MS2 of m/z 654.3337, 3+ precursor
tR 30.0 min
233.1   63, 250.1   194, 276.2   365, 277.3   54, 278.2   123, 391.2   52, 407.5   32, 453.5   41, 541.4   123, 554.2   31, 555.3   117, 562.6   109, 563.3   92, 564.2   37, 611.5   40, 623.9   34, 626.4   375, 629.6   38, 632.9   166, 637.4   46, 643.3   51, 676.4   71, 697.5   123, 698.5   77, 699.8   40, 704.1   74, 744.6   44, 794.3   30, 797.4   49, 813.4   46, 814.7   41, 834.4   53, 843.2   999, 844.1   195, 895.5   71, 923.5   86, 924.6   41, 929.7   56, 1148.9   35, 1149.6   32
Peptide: RAVLDAAPEGPAHLGDDTR (confidence 99%)
Elemental formula: C82H133N27O29 | Precursor mass error: +1.5 ppm | Share of listed intensity explained: 71% | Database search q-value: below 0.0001
Matched peaks: y2 = 276.2 | b5²⁺ = 278.2 | y3 = 391.2 | b9-H2O²⁺ = 453.5 | b5 = 555.3 | b17³⁺ = 562.6 | y5 = 563.3 | y5 13C = 564.2 | y12-H2O²⁺ = 623.9 | b6 = 626.4 | y12²⁺ = 632.9 | b13²⁺ = 643.3 | y6 = 676.4 | b7 = 697.5 | y14²⁺ = 704.1 | y7 = 813.4 | b17-H2O²⁺ = 834.4 | b17²⁺ = 843.2 | b9 = 923.5 | b9 13C = 924.6 | y11-H2O = 1149.6

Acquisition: Origin (species): Cutibacterium granulosum DSM 20700. The enzyme used for digestion was trypsin. Recorded with CID fragmentation (instrument: Orbitrap Fusion Lumos). Fragment masses are of low resolution, good to about 0.5 m/z.